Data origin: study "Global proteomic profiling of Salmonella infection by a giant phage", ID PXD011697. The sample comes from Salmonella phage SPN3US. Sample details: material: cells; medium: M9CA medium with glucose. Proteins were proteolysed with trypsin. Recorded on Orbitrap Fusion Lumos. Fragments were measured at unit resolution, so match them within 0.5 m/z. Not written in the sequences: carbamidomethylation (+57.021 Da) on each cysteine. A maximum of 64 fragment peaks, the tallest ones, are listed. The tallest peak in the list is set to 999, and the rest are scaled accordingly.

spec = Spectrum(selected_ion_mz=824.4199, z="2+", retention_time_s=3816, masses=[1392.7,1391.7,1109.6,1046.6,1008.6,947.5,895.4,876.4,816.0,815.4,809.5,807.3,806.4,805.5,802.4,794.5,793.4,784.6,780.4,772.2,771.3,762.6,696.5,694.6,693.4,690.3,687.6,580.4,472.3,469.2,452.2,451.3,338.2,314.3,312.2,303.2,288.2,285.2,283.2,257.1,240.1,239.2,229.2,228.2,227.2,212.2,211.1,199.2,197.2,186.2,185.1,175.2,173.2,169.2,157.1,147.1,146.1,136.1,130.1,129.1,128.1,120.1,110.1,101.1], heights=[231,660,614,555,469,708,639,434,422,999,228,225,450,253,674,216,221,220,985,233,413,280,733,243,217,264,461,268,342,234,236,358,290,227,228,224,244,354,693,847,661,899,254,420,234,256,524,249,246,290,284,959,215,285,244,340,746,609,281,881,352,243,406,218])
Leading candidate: QQPGQTLDSIEIYR
ID confidence: 0.99
Modified residues: none
Precursor mass error: -0.7 ppm
Backbone bonds with an ion: 10 of 13
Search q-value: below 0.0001
Organism: Salmonella phage
Precursor neutral mass: 1646.825 Da
Interpreted peaks: 815.4 is precursor-H2O++, 780.4 is y6+, 175.2 is y1+, 239.2 is b2-H2O+, 257.1 is b2+, 696.5 is y12++, 1391.7 is y12+, 895.4 is y7+, 1109.6 is y9+, 136.1 is imm. Y, 1008.6 is y8+, 451.3 is y3+, 338.2 is y2+, 580.4 is y4+, 157.1 is y1-H2O+, 1392.7 is y12+ isotope, 101.1 is a1+, 693.4 is y5+